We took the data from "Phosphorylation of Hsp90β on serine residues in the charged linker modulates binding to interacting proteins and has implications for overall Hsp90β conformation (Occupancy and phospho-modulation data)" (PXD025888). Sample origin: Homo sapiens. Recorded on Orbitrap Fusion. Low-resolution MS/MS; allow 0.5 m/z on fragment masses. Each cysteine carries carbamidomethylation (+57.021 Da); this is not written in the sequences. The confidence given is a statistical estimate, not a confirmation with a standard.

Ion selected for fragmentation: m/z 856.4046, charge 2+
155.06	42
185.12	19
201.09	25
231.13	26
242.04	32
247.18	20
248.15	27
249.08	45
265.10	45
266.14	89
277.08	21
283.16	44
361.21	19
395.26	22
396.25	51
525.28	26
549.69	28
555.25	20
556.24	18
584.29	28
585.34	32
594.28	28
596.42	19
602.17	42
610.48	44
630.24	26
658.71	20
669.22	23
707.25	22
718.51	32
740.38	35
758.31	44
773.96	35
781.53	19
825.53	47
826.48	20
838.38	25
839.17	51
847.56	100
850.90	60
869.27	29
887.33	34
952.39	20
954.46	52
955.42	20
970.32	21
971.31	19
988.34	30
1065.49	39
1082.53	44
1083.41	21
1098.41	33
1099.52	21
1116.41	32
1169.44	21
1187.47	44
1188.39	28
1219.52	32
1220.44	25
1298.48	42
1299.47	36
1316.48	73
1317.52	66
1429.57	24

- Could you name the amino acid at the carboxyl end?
  K = lysine.

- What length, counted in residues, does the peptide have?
  The peptide is 14 residues long.

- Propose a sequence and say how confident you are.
  EFTDHQETQAELQK[+8.0142] (firm, 99%)

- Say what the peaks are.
  parent-18^2: 847.56
b11: 1316.48
b11+i: 1317.52
y8: 954.46
y3: 396.25
y7: 825.53
y2-18: 265.10
a2: 249.08
y2: 283.16
y10^2: 610.48
b10: 1187.47
y9: 1082.53
b6: 758.31
b11-18: 1298.48
y1: 155.06
b11-18+i: 1299.47
b7: 887.33
b9-18: 1098.41
y10: 1219.52
b9: 1116.41
y12^2: 718.51
b8: 988.34
b7-18: 869.27
b10+i: 1188.39
b10^2: 594.28
b5: 630.24
y4: 525.28
y10+i: 1220.44
b12: 1429.57
b9-18+i: 1099.52
b10-18: 1169.44
y9+i: 1083.41
b2: 277.08
b8-18: 970.32
b11^2 or y11-18^2: 658.71
y7+i: 826.48
y8+i: 955.42
y5: 596.42